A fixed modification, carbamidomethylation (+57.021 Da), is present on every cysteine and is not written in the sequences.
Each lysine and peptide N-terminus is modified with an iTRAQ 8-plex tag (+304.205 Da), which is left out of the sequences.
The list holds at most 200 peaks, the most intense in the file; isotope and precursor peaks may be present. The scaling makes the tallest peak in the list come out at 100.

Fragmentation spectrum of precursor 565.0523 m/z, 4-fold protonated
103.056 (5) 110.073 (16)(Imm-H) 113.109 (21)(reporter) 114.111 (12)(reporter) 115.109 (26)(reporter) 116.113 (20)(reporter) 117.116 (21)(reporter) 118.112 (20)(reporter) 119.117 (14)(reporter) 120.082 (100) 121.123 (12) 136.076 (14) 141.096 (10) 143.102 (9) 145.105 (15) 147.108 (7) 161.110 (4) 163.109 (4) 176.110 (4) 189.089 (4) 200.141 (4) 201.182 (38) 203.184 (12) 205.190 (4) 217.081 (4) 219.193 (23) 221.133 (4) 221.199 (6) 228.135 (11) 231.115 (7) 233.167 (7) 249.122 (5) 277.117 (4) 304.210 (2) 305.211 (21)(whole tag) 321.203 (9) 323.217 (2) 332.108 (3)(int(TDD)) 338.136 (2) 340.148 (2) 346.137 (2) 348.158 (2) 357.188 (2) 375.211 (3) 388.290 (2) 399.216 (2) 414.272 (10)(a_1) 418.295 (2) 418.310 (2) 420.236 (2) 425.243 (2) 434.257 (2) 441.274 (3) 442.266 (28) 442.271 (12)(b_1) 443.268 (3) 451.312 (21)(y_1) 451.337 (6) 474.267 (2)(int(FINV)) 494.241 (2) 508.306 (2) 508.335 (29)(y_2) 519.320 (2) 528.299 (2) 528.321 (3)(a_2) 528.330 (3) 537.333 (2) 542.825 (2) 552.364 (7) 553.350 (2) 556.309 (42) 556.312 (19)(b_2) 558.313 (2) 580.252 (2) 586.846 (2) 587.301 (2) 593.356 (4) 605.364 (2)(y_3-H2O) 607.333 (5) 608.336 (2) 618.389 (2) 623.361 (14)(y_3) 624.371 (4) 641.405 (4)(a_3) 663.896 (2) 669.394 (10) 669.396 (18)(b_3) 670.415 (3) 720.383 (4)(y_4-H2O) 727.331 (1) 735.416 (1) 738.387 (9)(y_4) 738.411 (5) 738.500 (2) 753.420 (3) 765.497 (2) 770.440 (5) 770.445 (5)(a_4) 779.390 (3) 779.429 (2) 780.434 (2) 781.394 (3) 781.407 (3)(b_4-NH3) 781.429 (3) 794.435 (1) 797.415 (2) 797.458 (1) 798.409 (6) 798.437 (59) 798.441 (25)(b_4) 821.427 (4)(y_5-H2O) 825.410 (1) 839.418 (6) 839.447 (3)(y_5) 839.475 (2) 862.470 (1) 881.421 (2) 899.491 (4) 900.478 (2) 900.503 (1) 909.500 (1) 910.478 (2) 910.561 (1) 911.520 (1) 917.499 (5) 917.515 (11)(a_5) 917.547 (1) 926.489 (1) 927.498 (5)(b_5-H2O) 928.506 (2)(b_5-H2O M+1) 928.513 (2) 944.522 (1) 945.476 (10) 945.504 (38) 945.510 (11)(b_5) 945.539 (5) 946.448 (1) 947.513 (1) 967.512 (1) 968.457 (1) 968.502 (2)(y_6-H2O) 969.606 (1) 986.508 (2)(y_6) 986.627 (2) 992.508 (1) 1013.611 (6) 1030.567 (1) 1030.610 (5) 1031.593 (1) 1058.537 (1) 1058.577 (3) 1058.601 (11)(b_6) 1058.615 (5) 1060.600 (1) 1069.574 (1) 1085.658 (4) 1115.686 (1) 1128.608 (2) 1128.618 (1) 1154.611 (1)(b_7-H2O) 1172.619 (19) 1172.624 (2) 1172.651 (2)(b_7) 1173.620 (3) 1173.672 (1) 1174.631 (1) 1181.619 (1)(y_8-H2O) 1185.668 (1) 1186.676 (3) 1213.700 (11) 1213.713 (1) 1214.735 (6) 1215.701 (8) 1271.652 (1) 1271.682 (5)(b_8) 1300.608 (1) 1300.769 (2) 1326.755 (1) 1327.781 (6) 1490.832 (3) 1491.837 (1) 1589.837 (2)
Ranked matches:
#1 HNLEFINVFTDDGK (0.99)
Elemental formula: C88[13C]14H157N25[15N]2O30; Monoisotopic mass: 2256.2000 Da; Precursor mass error: -8.8 ppm; Matched intensity: 34%; Bond coverage: 13 of 13; Stretches of unproven order: none

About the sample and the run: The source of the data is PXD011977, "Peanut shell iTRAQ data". organism=Arachis hypogaea. Enzyme used for proteolysis: trypsin. Spectra from TripleTOF 5600.